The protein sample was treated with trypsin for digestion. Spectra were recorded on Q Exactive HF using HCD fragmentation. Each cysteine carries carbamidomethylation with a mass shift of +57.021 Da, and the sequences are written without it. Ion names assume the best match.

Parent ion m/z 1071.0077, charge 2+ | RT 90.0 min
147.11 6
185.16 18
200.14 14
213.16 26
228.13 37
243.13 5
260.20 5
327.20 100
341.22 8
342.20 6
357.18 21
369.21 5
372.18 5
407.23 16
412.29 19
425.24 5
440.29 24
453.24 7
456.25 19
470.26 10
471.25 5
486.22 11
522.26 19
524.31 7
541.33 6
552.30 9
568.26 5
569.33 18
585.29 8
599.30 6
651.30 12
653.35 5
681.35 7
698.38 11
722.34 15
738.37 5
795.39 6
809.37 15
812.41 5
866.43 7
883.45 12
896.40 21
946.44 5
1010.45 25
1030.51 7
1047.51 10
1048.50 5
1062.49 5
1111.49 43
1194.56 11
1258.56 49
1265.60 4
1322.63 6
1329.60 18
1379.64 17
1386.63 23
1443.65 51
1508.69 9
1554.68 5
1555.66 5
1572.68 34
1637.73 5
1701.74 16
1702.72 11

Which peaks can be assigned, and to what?
y1 147.11; a2 185.16; internal LN-CO 200.14; b2 213.16; internal LN 228.13; internal LE 243.13; y2 260.20; b3 327.20; internal LNL 341.22; internal NLE 357.18; internal LEE 372.18; y3 407.23; a4 412.29; b4 440.29; internal LNLE 470.26; internal NLEE 486.22; y4 522.26; a5 541.33; b5-NH3 552.30; b5 569.33; y5 651.30; b6-NH3 681.35; b6 698.38; y6 722.34; b7-NH3 738.37; b8-NH3 795.39; y7 809.37; b8 812.41; b9-NH3 866.43; b9 883.45; y8 896.40; y9-CH4SO 946.44; y9 1010.45; b10 1030.51; parent-NH3^2 1062.49; y10 1111.49; y11-CH4SO 1194.56; y11 1258.56; y12-CH4SO 1265.60; y13-CH4SO 1322.63; y12 1329.60; y14-CH4SO 1379.64; y13 1386.63; y14 1443.65; y15-CH4SO 1508.69; y15-H2O 1554.68; y15-NH3 1555.66; y15 1572.68; y16-CH4SO 1637.73; y16 1701.74

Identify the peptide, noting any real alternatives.
VLNLEEGGAFTNSSAEDM[Oxidation]LK, 0.99

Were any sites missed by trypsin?
Count: 0.

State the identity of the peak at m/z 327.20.
Peak at m/z 327.20, assigned b3: the first 3 residues (VLN), charge 1+.

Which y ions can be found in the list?
y1, y2, y3, y4, y5, y6, y7, y8, y9, y10, y11, y12, y13, y14, y15 and y16.

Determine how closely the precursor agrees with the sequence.
The theoretical value, m/z 1071.0070, yields a relative error of +0.7 ppm.